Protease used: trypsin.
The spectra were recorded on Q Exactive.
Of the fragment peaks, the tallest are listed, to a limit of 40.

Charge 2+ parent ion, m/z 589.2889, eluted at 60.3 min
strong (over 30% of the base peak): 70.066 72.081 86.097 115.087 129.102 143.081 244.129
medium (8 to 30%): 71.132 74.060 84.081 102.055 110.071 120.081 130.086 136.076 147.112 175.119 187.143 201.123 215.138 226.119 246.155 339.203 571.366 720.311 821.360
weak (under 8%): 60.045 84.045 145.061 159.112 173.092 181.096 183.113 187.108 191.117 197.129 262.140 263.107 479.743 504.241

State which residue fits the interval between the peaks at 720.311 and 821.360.
The spacing comes out at 101.049. That corresponds to threonine (T), residue mass 101.048.

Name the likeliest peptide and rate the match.
[+43.0058]-VTLTSEEEAR (0.85)

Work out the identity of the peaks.
imm. S 60.045; imm. V 72.081; imm. T 74.060; imm. E-18 84.045; imm. L/I 86.097; imm. E 102.055; a1 115.087; b1 143.081; y1 175.119; int(TL-28) 187.143; int(TL-18) 197.129; int(TL) 215.138; b2-18 226.119; b2 244.129; y2 246.155; b3-18 339.203; y4 504.241; y6 720.311; y7 821.360